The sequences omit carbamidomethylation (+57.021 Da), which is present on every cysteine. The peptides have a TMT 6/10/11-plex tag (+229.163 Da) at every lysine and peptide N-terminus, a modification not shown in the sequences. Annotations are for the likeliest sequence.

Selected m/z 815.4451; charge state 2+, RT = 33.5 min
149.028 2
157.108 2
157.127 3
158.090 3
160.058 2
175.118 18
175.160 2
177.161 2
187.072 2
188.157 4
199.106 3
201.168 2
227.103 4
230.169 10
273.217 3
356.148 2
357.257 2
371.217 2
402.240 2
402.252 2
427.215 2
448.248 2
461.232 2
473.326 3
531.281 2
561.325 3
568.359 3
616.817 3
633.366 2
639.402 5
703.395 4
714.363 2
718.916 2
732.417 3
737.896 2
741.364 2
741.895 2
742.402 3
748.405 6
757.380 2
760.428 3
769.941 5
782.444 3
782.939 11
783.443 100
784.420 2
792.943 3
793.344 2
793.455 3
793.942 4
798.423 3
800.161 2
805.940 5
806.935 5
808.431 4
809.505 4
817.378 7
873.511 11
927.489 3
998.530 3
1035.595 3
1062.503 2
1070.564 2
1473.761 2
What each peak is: 157.108 [y1-H2O] | 158.090 [y1-NH3] | 175.118 [y1] | 230.169 [cleaved tag] | 273.217 [a1] | 402.240 [y3] | 448.248 [b2] | 531.281 [y4] | 561.325 [b3] | 639.402 [b5-CH4SO] | 703.395 [b5] | 742.402 [b6-H2O] | 757.380 [y6] | 760.428 [b6] | 783.443 [prec-CH4SO^2] | 806.935 [prec-NH3^2] | 809.505 [b7-CH4SO] | 873.511 [b7] | 927.489 [y8] | 998.530 [y9] | 1035.595 [b9-CH4SO]
Rank 1: AM[Oxidation]LAAGLPEEVQR, 99%
Molecular formula: C67[13C]4H121N18[15N]O22S; Monoisotopic mass: 1628.8759 Da; Precursor error: -0.1 ppm; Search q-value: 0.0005; Source protein: N-glycanase_N domain-containing protein (HaLaN_25224, A0A6A0A2B9); Precursor neutral mass: 1628.876 Da; Order not shown by the fragments: A1-M2, P8-E9, V11-Q12

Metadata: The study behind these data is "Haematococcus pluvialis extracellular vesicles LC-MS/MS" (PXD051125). Sample details: organism: Haematococcus pluvialis; material: extracellular vesicles from culture medium; treatment: high light (350 µmol/m2/s) and sodium acetate (45 mM) stress; extract: exosome protein extraction kit, tryptic peptides; method: TMT labelling, HPLC fractionation, LC-MS/MS. The proteins were cleaved with trypsin.